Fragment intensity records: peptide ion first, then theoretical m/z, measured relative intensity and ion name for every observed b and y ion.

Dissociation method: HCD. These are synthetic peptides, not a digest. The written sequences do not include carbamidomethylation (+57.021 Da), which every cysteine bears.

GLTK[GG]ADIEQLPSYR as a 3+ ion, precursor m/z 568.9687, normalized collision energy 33
(171.113 6) b2,
(175.119 7) y1,
(261.637 15) y4²⁺,
(272.160 2) b3,
(425.214 8) y3,
(514.298 2) b4,
(522.267 100) y4,
(585.336 3) b5,
(635.351 15) y5,
(700.362 5) b6,
(763.410 12) y6,
(767.897 2) y12²⁺,
(813.446 7) b7,
(892.452 8) y7,
(942.489 5) b8,
(1070.548 6) b9,
(1120.563 2) y9,
(1191.600 4) y10

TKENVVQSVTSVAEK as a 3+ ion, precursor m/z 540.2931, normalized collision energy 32
(147.113 11) y1,
(230.150 9) b2,
(276.155 11) y2,
(286.656 6) b5²⁺,
(317.674 3) y6²⁺,
(336.190 5) b6²⁺,
(347.193 30) y3,
(359.193 10) b3,
(367.208 1) y7²⁺,
(400.219 2) b7²⁺,
(443.735 4) b8²⁺,
(446.261 15) y4,
(473.235 12) b4,
(474.753 2) y9²⁺,
(533.293 28) y5,
(543.793 1) b10²⁺,
(572.304 78) b5,
(634.341 100) y6,
(671.372 30) b6,
(733.409 19) y7,
(799.431 6) b7,
(820.441 52) y8,
(886.463 8) b8,
(948.500 23) y9,
(985.531 1) b9,
(1047.568 1) y10

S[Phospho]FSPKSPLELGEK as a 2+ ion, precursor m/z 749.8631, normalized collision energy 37
(147.113 55) y1,
(276.155 15) y2,
(315.074 14) b2,
(333.177 69) y3,
(393.224 3) y7²⁺,
(402.106 4) b3,
(446.261 63) y4,
(500.787 7) y9²⁺,
(549.314 29) y10²⁺,
(575.304 28) y5,
(592.830 15) y11²⁺,
(666.364 3) y12²⁺,
(688.388 8) y6,
(714.286 2) b6,
(785.440 98) y7,
(872.472 100) y8,
(1000.567 31) y9,
(1053.465 3) b9,
(1097.620 51) y10,
(1184.652 6) y11

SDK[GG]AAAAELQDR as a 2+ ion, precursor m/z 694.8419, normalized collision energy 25
(175.119 8) y1,
(290.146 7) y2,
(418.204 11) y3,
(445.204 48) b3,
(516.241 44) b4,
(531.289 19) y4,
(587.278 37) b5,
(593.812 57) y10²⁺,
(651.326 6) y11²⁺,
(658.315 26) b6,
(660.331 27) y5,
(729.353 14) b7,
(731.368 58) y6,
(802.405 79) y7,
(858.395 9) b8,
(873.442 100) y8,
(944.480 79) y9,
(971.479 7) b9,
(1099.538 4) b10,
(1214.565 3) b11

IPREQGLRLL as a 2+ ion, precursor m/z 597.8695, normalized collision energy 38
(132.102 4) y1,
(211.144 3) b2,
(245.186 6) y2,
(341.188 2) b6²⁺,
(367.245 5) b3,
(401.287 4) y3,
(475.780 22) b8²⁺,
(492.801 3) y8²⁺,
(496.288 3) b4,
(514.371 2) y4,
(532.322 4) b9²⁺,
(541.327 100) y9²⁺,
(571.393 9) y5,
(681.368 8) b6,
(699.451 12) y6,
(794.452 9) b7,
(828.494 21) y7

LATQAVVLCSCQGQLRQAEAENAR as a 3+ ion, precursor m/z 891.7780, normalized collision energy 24
(485.272 13) b5,
(584.340 13) b6,
(683.409 13) b7,
(815.889 7) y14²⁺,
(859.405 20) y15²⁺,
(939.421 53) y16²⁺,
(995.963 67) y17²⁺,
(1045.497 100) y18²⁺,
(1095.031 67) y19²⁺,
(1130.550 53) y20²⁺

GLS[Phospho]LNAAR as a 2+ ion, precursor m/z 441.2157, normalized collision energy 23
(171.113 26) b2,
(175.119 16) y1,
(246.156 12) y2,
(317.193 23) y3,
(338.111 17) b3,
(412.705 8) y7²⁺,
(431.236 100) y4,
(544.320 34) y5,
(711.319 90) y6

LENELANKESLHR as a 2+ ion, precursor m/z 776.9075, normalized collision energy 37
(175.119 35) y1,
(243.134 35) b2,
(312.178 15) y2,
(357.177 38) b3,
(425.262 3) y3,
(477.759 3) y8²⁺,
(486.219 17) b4,
(512.294 35) y4,
(534.301 6) y9²⁺,
(598.823 3) y10²⁺,
(641.337 31) y5,
(655.844 12) y11²⁺,
(720.365 8) y12²⁺,
(769.432 19) y6,
(883.474 55) y7,
(954.512 100) y8,
(1067.596 40) y9,
(1196.638 11) y10,
(1310.681 12) y11

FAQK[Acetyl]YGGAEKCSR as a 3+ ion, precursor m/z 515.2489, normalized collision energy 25
(219.113 24) b2,
(275.642 1) y4²⁺,
(347.171 6) b3,
(404.193 2) y7²⁺,
(422.182 2) y3,
(432.703 14) y8²⁺,
(514.235 40) y9²⁺,
(517.277 5) b4,
(550.277 2) y4,
(599.288 57) y10²⁺,
(663.317 100) y11²⁺,
(679.319 2) y5,
(680.340 1) b5,
(698.836 51) y12²⁺,
(864.399 3) y8,
(865.420 1) b8,
(1027.463 3) y9

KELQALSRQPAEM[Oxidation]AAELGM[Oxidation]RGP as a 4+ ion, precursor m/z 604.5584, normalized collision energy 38
(116.071 11) y1,
(173.092 11) y2,
(238.618 2) y4²⁺,
(258.145 6) b2,
(267.129 3) y5²⁺,
(285.666 2) b5²⁺,
(323.671 7) y6²⁺,
(329.193 9) y3,
(371.229 9) b3,
(384.556 2) b10³⁺,
(408.235 2) b11³⁺,
(463.775 6) b8²⁺,
(476.229 12) y4,
(499.287 7) b4,
(527.804 55) b9²⁺,
(533.250 100) y5,
(570.325 18) b5,
(611.849 46) b11²⁺,
(628.328 3) b17³⁺,
(646.334 46) y6,
(647.335 11) b18³⁺,
(676.370 93) b12²⁺,
(683.409 7) b6,
(749.888 42) b13²⁺,
(775.377 39) y7,
(785.406 24) b14²⁺,
(820.925 9) b15²⁺,
(846.414 7) y8,
(885.446 4) b16²⁺,
(917.451 3) y9,
(926.542 4) b8,
(1054.600 9) b9

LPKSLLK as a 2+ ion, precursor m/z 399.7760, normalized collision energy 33
(147.113 56) y1,
(211.144 7) b2,
(260.197 12) y2,
(270.181 2) b5²⁺,
(339.239 3) b3,
(343.234 100) y6²⁺,
(373.281 7) y3,
(426.271 16) b4,
(460.313 45) y4,
(539.355 32) b5,
(588.408 49) y5,
(652.439 5) b6,
(685.461 79) y6

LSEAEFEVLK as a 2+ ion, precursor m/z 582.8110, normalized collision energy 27
(147.113 19) y1,
(201.123 65) b2,
(260.197 33) y2,
(330.166 13) b3,
(359.265 18) y3,
(382.713 2) y6²⁺,
(401.203 11) b4,
(482.753 4) y8²⁺,
(488.308 18) y4,
(526.269 7) y9²⁺,
(530.246 5) b5,
(635.376 43) y5,
(677.314 3) b6,
(764.419 47) y6,
(806.357 3) b7,
(835.456 86) y7,
(905.425 5) b8,
(964.499 100) y8,
(1018.509 2) b9,
(1051.531 97) y9

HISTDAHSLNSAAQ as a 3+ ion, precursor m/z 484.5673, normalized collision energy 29
(147.076 100) y1,
(218.114 34) y2,
(338.182 29) b3,
(381.680 8) b7²⁺,
(425.196 22) b8²⁺,
(439.230 3) b4,
(481.738 12) b9²⁺,
(538.760 57) b10²⁺,
(554.257 8) b5,
(582.276 85) b11²⁺,
(617.794 34) b12²⁺,
(625.294 9) b6,
(653.313 15) b13²⁺,
(762.353 7) b7,
(849.385 4) b8,
(898.438 2) y9,
(962.469 5) b9,
(1076.512 2) b10

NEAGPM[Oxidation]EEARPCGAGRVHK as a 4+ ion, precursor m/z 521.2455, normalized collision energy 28
(147.113 5) y1,
(244.093 26) b2,
(315.130 8) b3,
(372.151 3) b4,
(403.552 2) y11³⁺,
(446.567 3) y12³⁺,
(491.256 2) y9²⁺,
(538.593 5) y14³⁺,
(569.307 6) y10²⁺,
(570.944 100) y15³⁺,
(589.951 72) y16³⁺,
(604.825 14) y11²⁺,
(613.630 64) y17³⁺,
(669.346 13) y12²⁺,
(733.868 20) y13²⁺,
(807.385 10) y14²⁺,
(855.912 5) y15²⁺